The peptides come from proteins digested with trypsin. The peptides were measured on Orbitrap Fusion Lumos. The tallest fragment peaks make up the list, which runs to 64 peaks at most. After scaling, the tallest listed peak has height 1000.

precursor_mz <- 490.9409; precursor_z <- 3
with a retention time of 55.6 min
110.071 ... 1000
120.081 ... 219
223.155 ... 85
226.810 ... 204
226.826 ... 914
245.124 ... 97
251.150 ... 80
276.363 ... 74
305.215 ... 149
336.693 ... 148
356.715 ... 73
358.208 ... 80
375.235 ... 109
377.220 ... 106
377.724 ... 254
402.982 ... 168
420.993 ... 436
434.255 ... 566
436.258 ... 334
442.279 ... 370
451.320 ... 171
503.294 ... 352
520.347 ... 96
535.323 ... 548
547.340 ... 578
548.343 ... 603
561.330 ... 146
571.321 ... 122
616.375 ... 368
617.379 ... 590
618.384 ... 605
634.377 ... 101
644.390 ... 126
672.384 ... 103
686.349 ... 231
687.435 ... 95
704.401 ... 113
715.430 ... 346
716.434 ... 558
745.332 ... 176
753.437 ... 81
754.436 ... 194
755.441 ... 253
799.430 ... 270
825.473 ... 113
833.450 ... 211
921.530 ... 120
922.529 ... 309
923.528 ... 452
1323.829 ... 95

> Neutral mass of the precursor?
Computed: 1469.801 Da. Method: (m/z − 1.00728) × 3.

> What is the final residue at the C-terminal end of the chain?
Arginine, written R.

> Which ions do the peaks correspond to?
442.279: y4+
571.321: y5+
686.349: y6+
799.430: y7+
436.258: b1+
535.323: b2+
672.384: b3+
336.693: b3++
644.390: a3+
110.071: imm. H
305.215: intact tag

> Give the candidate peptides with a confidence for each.
(tmtpro)-MVHIDEPGIR (99%)